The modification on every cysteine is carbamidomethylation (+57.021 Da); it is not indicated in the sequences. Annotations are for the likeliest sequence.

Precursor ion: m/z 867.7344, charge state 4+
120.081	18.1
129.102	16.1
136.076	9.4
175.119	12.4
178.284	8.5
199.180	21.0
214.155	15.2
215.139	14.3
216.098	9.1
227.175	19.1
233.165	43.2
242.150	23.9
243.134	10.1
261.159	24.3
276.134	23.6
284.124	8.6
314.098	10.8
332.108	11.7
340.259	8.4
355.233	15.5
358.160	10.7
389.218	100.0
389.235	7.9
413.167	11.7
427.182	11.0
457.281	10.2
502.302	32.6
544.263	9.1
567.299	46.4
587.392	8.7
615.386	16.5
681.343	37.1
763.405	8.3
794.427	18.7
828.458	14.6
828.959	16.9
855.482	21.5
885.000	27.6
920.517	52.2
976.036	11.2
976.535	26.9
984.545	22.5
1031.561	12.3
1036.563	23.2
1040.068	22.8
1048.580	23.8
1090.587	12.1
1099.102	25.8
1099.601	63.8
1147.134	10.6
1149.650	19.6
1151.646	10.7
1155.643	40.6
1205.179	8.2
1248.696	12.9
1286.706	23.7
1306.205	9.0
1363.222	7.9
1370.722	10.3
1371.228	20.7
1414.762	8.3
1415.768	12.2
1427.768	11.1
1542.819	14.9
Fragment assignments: 120.08 [immonium F]; 175.12 [y1]; 199.18 [internal-LI-CO]; 214.16 [internal-QL-CO]; 215.14 [internal-LT]; 227.18 [internal-LI]; 233.17 [a2]; 242.15 [internal-QL]; 243.13 [internal-IE]; 261.16 [b2]; 276.13 [internal-FQ]; 314.10 [internal-EDS-H2O]; 332.11 [internal-EDS]; 340.26 [internal-LII]; 355.23 [internal-QLI]; 358.16 [internal-IED]; 389.22 [b3]; 502.30 [b4]; 567.30 [y5]; 587.39 [a5]; 615.39 [b5]; 681.34 [y6]; 763.41 [y13-NH3^2+]; 794.43 [y7]; 828.46 [y14^2+]; 828.96 [y14^2+ 13C]; 885.00 [y15^2+]; 920.52 [y16^2+]; 976.04 [y17-NH3^2+]; 984.55 [y17^2+]; 1036.56 [y9]; 1040.07 [y18-NH3^2+]; 1048.58 [y18^2+]; 1090.59 [y19-NH3^2+]; 1099.10 [y19^2+]; 1099.60 [y19^2+ 13C]; 1147.13 [y20-NH3^2+]; 1149.65 [y10]; 1155.64 [y20^2+]; 1205.18 [y21^2+]; 1248.70 [y22^2+]; 1286.71 [y11]; 1306.21 [y23^2+]; 1370.72 [y24^2+]; 1371.23 [y24^2+ 13C]; 1414.76 [y12]; 1415.77 [y12 13C]; 1542.82 [y13]
Proposed peptide: LFQLIIEDSVLTQQALLQQHLNKINPHSAR
How sure: very strong, 99%
Elemental formula: C155H255N45O45; Explained intensity: 85%; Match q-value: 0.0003; Species: Escherichia coli; Neutral mass: 3466.908 Da

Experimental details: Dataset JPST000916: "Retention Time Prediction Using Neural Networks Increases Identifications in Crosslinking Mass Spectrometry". The origin of the sample is Escherichia coli. Experimental condition: material: Fanconi anaemia monoubiquitin ligase complex; extract: SCX fractionation; fraction: SCX 25 to 28. The protease here was trypsin. Instrument = Q Exactive.